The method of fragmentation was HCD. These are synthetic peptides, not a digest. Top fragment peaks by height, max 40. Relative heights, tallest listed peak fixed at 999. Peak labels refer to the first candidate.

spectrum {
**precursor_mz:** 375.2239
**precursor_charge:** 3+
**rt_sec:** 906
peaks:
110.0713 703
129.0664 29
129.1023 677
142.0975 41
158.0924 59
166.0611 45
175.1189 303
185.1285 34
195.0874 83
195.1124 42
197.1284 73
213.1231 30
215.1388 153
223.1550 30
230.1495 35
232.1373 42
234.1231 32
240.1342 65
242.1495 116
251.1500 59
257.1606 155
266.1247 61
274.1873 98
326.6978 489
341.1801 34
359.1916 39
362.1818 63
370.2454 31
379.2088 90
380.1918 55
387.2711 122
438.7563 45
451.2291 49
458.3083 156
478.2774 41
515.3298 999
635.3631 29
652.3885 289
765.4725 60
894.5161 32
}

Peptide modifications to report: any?
The answer is no.

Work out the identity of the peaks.
y1: 175.1189
y2: 274.1873
y3: 387.2711
y4: 458.3083
y5: 515.3298
y6: 652.3885
y6^2: 326.6978
y7: 765.4725
y8: 894.5161
b2: 230.1495
b3: 359.1916
y1-NH3: 158.0924
y2-NH3: 257.1606
y3-NH3: 370.2454
y6-NH3: 635.3631
y8-H2O^2: 438.7563
b2-NH3: 213.1231
b3-H2O: 341.1801
int. GA: 129.0664
int. AI: 185.1285
int. HG: 195.0874
int. IH-CO: 223.1550
int. GAI: 242.1495
int. IH: 251.1500
int. HGA: 266.1247
int. EIH-H2O: 362.1818
int. IHGA: 379.2088
int. EIH: 380.1918
immonium H: 110.0713

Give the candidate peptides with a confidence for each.
TKEIHGAIVR, almost certain, 98%

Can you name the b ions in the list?
b2 and b3.

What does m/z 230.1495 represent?
The ion b2 accounts for m/z 230.1495: the first 2 residues (TK), charge 1+.